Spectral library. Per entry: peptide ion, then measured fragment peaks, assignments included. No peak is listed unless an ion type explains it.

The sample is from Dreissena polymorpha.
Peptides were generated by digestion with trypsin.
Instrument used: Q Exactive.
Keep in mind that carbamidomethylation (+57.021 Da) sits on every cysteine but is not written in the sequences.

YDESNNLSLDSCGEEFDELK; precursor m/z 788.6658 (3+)
- m/z = 251.102 | relInt = 30 | assignment = a2
- m/z = 260.196 | relInt = 38 | assignment = y2
- m/z = 279.097 | relInt = 40 | assignment = b2
- m/z = 315.165 | relInt = 10 | assignment = internal NLS
- m/z = 316.152 | relInt = 13 | assignment = internal SLD
- m/z = 371.228 | relInt = 13 | assignment = y3-H2O
- m/z = 408.142 | relInt = 10 | assignment = b3
- m/z = 504.267 | relInt = 37 | assignment = y4
- m/z = 651.332 | relInt = 37 | assignment = y5
- m/z = 723.255 | relInt = 12 | assignment = b6
- m/z = 762.364 | relInt = 14 | assignment = y6-H2O
- m/z = 780.380 | relInt = 47 | assignment = y6
- m/z = 909.424 | relInt = 14 | assignment = y7
- m/z = 948.446 | relInt = 18 | assignment = y8-H2O
- m/z = 966.447 | relInt = 100 | assignment = y8
- m/z = 1126.484 | relInt = 15 | assignment = y9
- m/z = 1213.512 | relInt = 41 | assignment = y10
- m/z = 1328.523 | relInt = 40 | assignment = y11
Confidence: firm

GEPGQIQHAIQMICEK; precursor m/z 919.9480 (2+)
- m/z = 129.102 | relInt = 13 | assignment = y1-H2O
- m/z = 130.087 | relInt = 4 | assignment = y1-NH3
- m/z = 133.043 | relInt = 4 | assignment = C(cam) immonium
- m/z = 147.112 | relInt = 13 | assignment = y1
- m/z = 155.082 | relInt = 7 | assignment = internal PG
- m/z = 159.077 | relInt = 7 | assignment = a2
- m/z = 209.104 | relInt = 22 | assignment = internal HA
- m/z = 258.145 | relInt = 15 | assignment = y2-H2O
- m/z = 276.154 | relInt = 13 | assignment = y2
- m/z = 283.140 | relInt = 65 | assignment = internal PGQ
- m/z = 290.082 | relInt = 9 | assignment = internal CE
- m/z = 337.165 | relInt = 12 | assignment = internal QHA
- m/z = 396.223 | relInt = 17 | assignment = internal PGQI
- m/z = 418.178 | relInt = 8 | assignment = y3-H2O
- m/z = 419.159 | relInt = 6 | assignment = y3-NH3
- m/z = 436.184 | relInt = 71 | assignment = y3
- m/z = 450.249 | relInt = 5 | assignment = internal IQHA
- m/z = 469.209 | relInt = 11 | assignment = b5
- m/z = 524.287 | relInt = 10 | assignment = internal PGQIQ
- m/z = 549.268 | relInt = 20 | assignment = y4
- m/z = 565.276 | relInt = 8 | assignment = y9²⁺
- m/z = 580.299 | relInt = 9 | assignment = b11²⁺
- m/z = 661.347 | relInt = 12 | assignment = internal PGQIQH
- m/z = 680.310 | relInt = 17 | assignment = y5
- m/z = 692.328 | relInt = 8 | assignment = b7-H2O
- m/z = 778.399 | relInt = 4 | assignment = y13²⁺
- m/z = 791.353 | relInt = 10 | assignment = y6-NH3
- m/z = 808.366 | relInt = 17 | assignment = y6
- m/z = 818.398 | relInt = 13 | assignment = y14-NH3²⁺
- m/z = 826.915 | relInt = 100 | assignment = y14²⁺
- m/z = 847.411 | relInt = 8 | assignment = b8
- m/z = 992.487 | relInt = 31 | assignment = y8
- m/z = 1031.538 | relInt = 11 | assignment = b10
- m/z = 1129.552 | relInt = 42 | assignment = y9
- m/z = 1159.593 | relInt = 9 | assignment = b11
- m/z = 1240.581 | relInt = 22 | assignment = y10-NH3
- m/z = 1257.602 | relInt = 17 | assignment = y10
- m/z = 1290.634 | relInt = 16 | assignment = b12
- m/z = 1370.704 | relInt = 11 | assignment = y11
- m/z = 1403.714 | relInt = 10 | assignment = b13
Confidence: firm

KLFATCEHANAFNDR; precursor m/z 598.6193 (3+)
- m/z = 133.043 | relInt = 8 | assignment = C(cam) immonium
- m/z = 175.120 | relInt = 100 | assignment = y1
- m/z = 186.123 | relInt = 9 | assignment = b3-H2O²⁺
- m/z = 224.175 | relInt = 12 | assignment = b2-H2O
- m/z = 242.185 | relInt = 13 | assignment = b2
- m/z = 272.173 | relInt = 23 | assignment = b5-H2O²⁺
- m/z = 404.188 | relInt = 10 | assignment = y3
- m/z = 472.721 | relInt = 22 | assignment = y8²⁺
- m/z = 551.259 | relInt = 25 | assignment = y4
- m/z = 622.297 | relInt = 14 | assignment = y5
- m/z = 667.787 | relInt = 25 | assignment = y11²⁺
- m/z = 668.288 | relInt = 28 | assignment = y11²⁺ iso1
- m/z = 703.302 | relInt = 30 | assignment = y12²⁺
- m/z = 736.335 | relInt = 58 | assignment = y6
- m/z = 776.836 | relInt = 35 | assignment = y13²⁺
- m/z = 807.377 | relInt = 91 | assignment = y7
- m/z = 833.375 | relInt = 13 | assignment = y14²⁺
- m/z = 944.441 | relInt = 62 | assignment = y8
- m/z = 1073.470 | relInt = 12 | assignment = y9
- m/z = 1233.503 | relInt = 9 | assignment = y10
Confidence: firm

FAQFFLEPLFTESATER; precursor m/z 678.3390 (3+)
- m/z = 175.119 | relInt = 53 | assignment = y1
- m/z = 183.149 | relInt = 49 | assignment = internal PL-CO
- m/z = 191.118 | relInt = 22 | assignment = a2
- m/z = 200.104 | relInt = 8 | assignment = internal AQ
- m/z = 211.144 | relInt = 29 | assignment = internal PL
- m/z = 215.139 | relInt = 7 | assignment = internal LE-CO
- m/z = 219.114 | relInt = 18 | assignment = b2
- m/z = 221.129 | relInt = 10 | assignment = internal FT-CO
- m/z = 233.166 | relInt = 7 | assignment = internal FL-CO
- m/z = 243.135 | relInt = 17 | assignment = internal LE
- m/z = 249.124 | relInt = 7 | assignment = internal FT
- m/z = 261.159 | relInt = 15 | assignment = internal FL
- m/z = 267.149 | relInt = 18 | assignment = internal FF-CO
- m/z = 276.133 | relInt = 7 | assignment = internal QF
- m/z = 295.144 | relInt = 27 | assignment = internal FF
- m/z = 347.173 | relInt = 32 | assignment = b3
- m/z = 358.213 | relInt = 6 | assignment = internal PLF
- m/z = 405.209 | relInt = 10 | assignment = y3
- m/z = 408.229 | relInt = 6 | assignment = internal FFL
- m/z = 423.203 | relInt = 6 | assignment = internal QFF
- m/z = 476.250 | relInt = 30 | assignment = y4
- m/z = 494.239 | relInt = 16 | assignment = b4
- m/z = 563.280 | relInt = 81 | assignment = y5
- m/z = 641.309 | relInt = 6 | assignment = b5
- m/z = 674.312 | relInt = 10 | assignment = y6-H2O
- m/z = 692.316 | relInt = 48 | assignment = y6
- m/z = 754.399 | relInt = 9 | assignment = b6
- m/z = 793.371 | relInt = 75 | assignment = y7
- m/z = 883.430 | relInt = 8 | assignment = b7
- m/z = 922.426 | relInt = 17 | assignment = y8-H2O
- m/z = 940.439 | relInt = 100 | assignment = y8
- m/z = 1053.526 | relInt = 18 | assignment = y9
- m/z = 1132.566 | relInt = 9 | assignment = y10-H2O
- m/z = 1150.573 | relInt = 31 | assignment = y10
Confidence: firm

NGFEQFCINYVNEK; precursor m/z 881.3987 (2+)
- m/z = 129.102 | relInt = 63 | assignment = y1-H2O
- m/z = 130.086 | relInt = 15 | assignment = y1-NH3
- m/z = 136.076 | relInt = 37 | assignment = Y immonium
- m/z = 147.113 | relInt = 29 | assignment = y1
- m/z = 172.072 | relInt = 54 | assignment = b2
- m/z = 240.098 | relInt = 22 | assignment = internal EQ-H2O
- m/z = 258.109 | relInt = 20 | assignment = internal EQ
- m/z = 258.145 | relInt = 17 | assignment = y2-H2O
- m/z = 277.116 | relInt = 17 | assignment = internal FE
- m/z = 301.129 | relInt = 14 | assignment = b3-H2O
- m/z = 302.113 | relInt = 19 | assignment = b3-NH3
- m/z = 319.140 | relInt = 100 | assignment = b3
- m/z = 373.172 | relInt = 21 | assignment = y3-NH3
- m/z = 377.182 | relInt = 14 | assignment = internal NYV
- m/z = 388.162 | relInt = 16 | assignment = internal CIN
- m/z = 390.200 | relInt = 66 | assignment = y3
- m/z = 405.177 | relInt = 14 | assignment = internal FEQ
- m/z = 430.173 | relInt = 13 | assignment = b4-H2O
- m/z = 448.182 | relInt = 18 | assignment = b4
- m/z = 489.267 | relInt = 39 | assignment = y4
- m/z = 652.333 | relInt = 28 | assignment = y5
- m/z = 749.351 | relInt = 15 | assignment = y6-NH3
- m/z = 766.375 | relInt = 52 | assignment = y6
- m/z = 879.452 | relInt = 22 | assignment = y7
- m/z = 1039.480 | relInt = 70 | assignment = y8
- m/z = 1186.555 | relInt = 61 | assignment = y9
- m/z = 1297.583 | relInt = 18 | assignment = y10-NH3
- m/z = 1314.622 | relInt = 19 | assignment = y10
- m/z = 1443.650 | relInt = 20 | assignment = y11
Confidence: firm

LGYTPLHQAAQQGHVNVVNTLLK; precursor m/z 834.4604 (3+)
- m/z = 221.092 | relInt = 14 | assignment = internal GY
- m/z = 237.122 | relInt = 46 | assignment = internal YT-CO
- m/z = 260.197 | relInt = 69 | assignment = y2
- m/z = 265.117 | relInt = 47 | assignment = internal YT
- m/z = 322.139 | relInt = 40 | assignment = internal GYT
- m/z = 334.175 | relInt = 31 | assignment = b3
- m/z = 348.200 | relInt = 26 | assignment = internal PLH
- m/z = 373.282 | relInt = 13 | assignment = y3
- m/z = 417.212 | relInt = 31 | assignment = b4-H2O
- m/z = 435.222 | relInt = 35 | assignment = b4
- m/z = 476.261 | relInt = 13 | assignment = internal PLHQ
- m/z = 588.369 | relInt = 29 | assignment = y5
- m/z = 687.433 | relInt = 29 | assignment = y6
- m/z = 742.880 | relInt = 14 | assignment = b14-H2O²⁺
- m/z = 751.879 | relInt = 31 | assignment = b14²⁺
- m/z = 782.414 | relInt = 22 | assignment = b7
- m/z = 801.407 | relInt = 29 | assignment = b15²⁺
- m/z = 851.959 | relInt = 28 | assignment = y16-NH3²⁺
- m/z = 858.434 | relInt = 51 | assignment = b16²⁺
- m/z = 900.550 | relInt = 97 | assignment = y8
- m/z = 907.961 | relInt = 54 | assignment = b17²⁺
- m/z = 910.463 | relInt = 13 | assignment = b8
- m/z = 929.010 | relInt = 48 | assignment = y17²⁺
- m/z = 957.492 | relInt = 45 | assignment = b18²⁺
- m/z = 981.510 | relInt = 24 | assignment = b9
- m/z = 999.627 | relInt = 60 | assignment = y9
- m/z = 1014.524 | relInt = 27 | assignment = b19²⁺
- m/z = 1025.562 | relInt = 13 | assignment = y19-NH3²⁺
- m/z = 1026.060 | relInt = 23 | assignment = y19-NH3²⁺ iso1
- m/z = 1034.081 | relInt = 58 | assignment = y19²⁺
- m/z = 1034.575 | relInt = 100 | assignment = y19²⁺ iso1
- m/z = 1052.553 | relInt = 22 | assignment = b10
- m/z = 1056.047 | relInt = 14 | assignment = b20-H2O²⁺
- m/z = 1056.535 | relInt = 37 | assignment = b20-NH3²⁺
- m/z = 1193.722 | relInt = 42 | assignment = y11
- m/z = 1365.682 | relInt = 35 | assignment = b13
Confidence: firm